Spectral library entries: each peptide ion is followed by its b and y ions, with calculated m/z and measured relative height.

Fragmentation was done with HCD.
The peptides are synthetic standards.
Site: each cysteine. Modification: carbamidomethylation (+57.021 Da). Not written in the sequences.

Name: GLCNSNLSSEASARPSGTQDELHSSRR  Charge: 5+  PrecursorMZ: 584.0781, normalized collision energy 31
169.0996  1 y4^3, 171.1128  8 b2, 175.1190  8 y1, 321.6751  2 y5^2, 331.1435  7 b3,
378.2172  8 y6^2, 429.2130  1 y11^3, 442.7385  15 y7^2, 445.1864  2 b4, 500.2520  3 y8^2,
532.2184  2 b5, 564.2812  1 y9^2, 566.2873  8 y15^3, 595.2980  27 y16^3, 618.9771  77 y17^3,
642.3430  2 y5, 643.3158  1 y11^2, 646.2614  11 b6, 661.9912  34 y18^3, 691.0019  100 y19^3,
720.0126  95 y20^3, 735.3582  11 y13^2, 757.7073  11 y21^3, 759.3454  8 b7, 795.7216  2 y22^3,
813.4088  3 y14^2, 824.7322  4 y23^3

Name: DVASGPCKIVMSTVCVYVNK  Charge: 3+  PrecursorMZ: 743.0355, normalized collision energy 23
147.1128  18 y1, 215.1026  23 b2, 261.1557  22 y2, 286.1397  8 b3, 360.2242  17 y3,
391.6969  7 y6^2, 464.7315  18 b9^2, 514.2657  30 b10^2, 523.2875  22 y4, 535.2710  5 y9^2,
579.7859  38 b11^2, 600.7912  15 y10^2, 622.3559  24 y5, 623.3019  6 b12^2, 782.3865  100 y6,
815.3716  17 b8, 881.4550  59 y7, 927.9673  8 y16^2, 928.4557  56 b9, 971.4834  25 y17^2,
982.5026  28 y8, 1007.0020  35 y18^2, 1027.5240  52 b10, 1069.5347  50 y9, 1158.5646  8 b11,
1200.5752  32 y10

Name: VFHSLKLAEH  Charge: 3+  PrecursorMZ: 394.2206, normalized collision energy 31
156.0768  100 y1, 235.1239  5 y4^2, 247.1441  5 b2, 299.1714  4 y5^2, 356.1565  36 y3,
384.2030  12 b3, 399.2294  14 y7^2, 413.2527  2 b7^2, 467.7589  77 y8^2, 469.2405  34 y4,
471.2350  8 b4, 541.2931  34 y9^2, 584.3191  4 b5, 597.3355  15 y5, 710.4196  11 y6,
797.4516  44 y7

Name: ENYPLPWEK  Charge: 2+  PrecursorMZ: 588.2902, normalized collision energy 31
147.1128  5 y1, 244.0928  38 b2, 276.1554  8 y2, 385.2158  12 y6^2, 407.1561  4 b3,
462.2347  8 y3, 466.7475  3 y7^2, 559.2875  100 y4, 672.3715  15 y5, 769.4243  69 y6,
932.4876  13 y7

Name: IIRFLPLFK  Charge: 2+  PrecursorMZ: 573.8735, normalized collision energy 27
147.1128  47 y1, 227.1754  2 b2, 294.1812  59 y2, 322.2181  5 b5^2, 370.7445  27 b6^2,
383.2765  5 b3, 407.2653  3 y3, 427.2866  6 b7^2, 500.8208  6 b8^2, 504.3181  27 y4,
530.3449  2 b4, 643.4290  36 b5, 740.4818  4 b6, 764.4705  4 y6, 853.5658  100 b7,
920.5717  3 y7, 1000.6342  61 b8

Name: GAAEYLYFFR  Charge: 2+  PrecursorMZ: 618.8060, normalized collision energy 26
129.0659  24 b2, 175.1190  10 y1, 200.1030  50 b3, 322.1874  23 y2, 329.1456  41 b4,
373.2052  2 y5^2, 454.7369  9 y6^2, 469.2558  51 y3, 492.2089  21 b5, 519.2582  2 y7^2,
554.7767  5 y8^2, 605.2930  15 b6, 632.3191  100 y4, 745.4032  71 y5, 768.3563  3 b7,
908.4665  85 y6, 915.4247  1 b8, 1037.5090  27 y7, 1108.5463  14 y8

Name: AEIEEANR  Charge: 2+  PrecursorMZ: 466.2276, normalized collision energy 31
175.1190  8 y1, 201.0870  54 b2, 289.1619  4 y2, 314.1711  4 b3, 360.1990  24 y3,
366.1878  3 y6^2, 443.2137  1 b4, 489.2416  60 y4, 618.2842  100 y5, 731.3682  86 y6,
860.4108  5 y7

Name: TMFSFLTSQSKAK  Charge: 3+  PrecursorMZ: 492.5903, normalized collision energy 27
147.1128  4 y1, 218.1499  3 y2, 233.0954  20 b2, 324.6874  2 y6^2, 346.2449  1 y3,
375.2112  3 y7^2, 380.1638  2 b3, 431.7533  5 y8^2, 433.2769  5 y4, 505.2875  16 y9^2,
548.8035  24 y10^2, 561.3355  5 y5, 622.3377  100 y11^2, 648.3675  16 y6, 687.8579  12 y12^2,
749.4152  29 y7, 862.4993  13 y8, 1009.5677  6 y9, 1096.5997  3 y10

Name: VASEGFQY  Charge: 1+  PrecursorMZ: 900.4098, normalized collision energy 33
171.1128  39 b2, 182.0812  10 y1, 258.1448  36 b3, 310.1397  100 y2, 387.1874  24 b4,
457.2082  16 y3, 591.2773  25 b6, 719.3359  18 b7, 730.3043  6 y6

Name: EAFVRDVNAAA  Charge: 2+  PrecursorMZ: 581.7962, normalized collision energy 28
161.0921  63 y2, 201.0870  27 b2, 232.1292  9 y3, 346.1721  5 y4, 348.1554  9 b3,
409.2138  2 b7^2, 447.2238  2 b4, 466.2352  71 b8^2, 501.7538  100 b9^2, 537.2723  11 b10^2,
603.3250  5 b5, 716.3686  10 y7, 718.3519  5 b6, 815.4370  11 y8, 817.4203  17 b7,
931.4632  37 b8, 962.5054  17 y9, 1002.5003  76 b9, 1073.5375  6 b10

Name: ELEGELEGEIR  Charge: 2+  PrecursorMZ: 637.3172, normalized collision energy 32
175.1190  30 y1, 243.1339  44 b2, 288.2030  43 y2, 358.7005  2 y6^2, 372.1765  7 b3,
417.2456  5 y3, 429.1980  8 b4, 474.2671  86 y4, 516.2538  1 y9^2, 558.2406  5 b5,
603.3097  77 y5, 671.3246  1 b6, 716.3937  91 y6, 845.4363  21 y7, 902.4578  100 y8,
1031.5004  73 y9, 1144.5845  2 y10

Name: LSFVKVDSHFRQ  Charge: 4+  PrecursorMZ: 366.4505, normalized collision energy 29
147.0764  6 y1, 201.1234  18 b2, 294.1561  24 y4^2, 303.1775  11 y2, 337.6721  56 y5^2,
339.5139  2 y8^3, 372.5367  8 y9^3, 395.1855  18 y6^2, 421.5595  23 y10^3, 444.7198  50 y7^2,
450.2459  66 y3, 450.5702  42 y11^3, 508.7672  100 y8^2, 558.3015  63 y9^2, 587.3049  15 y4,
631.8356  5 y10^2, 674.3369  30 y5, 675.3517  7 y11^2, 789.3638  47 y6, 888.4323  48 y7,
1016.5272  3 y8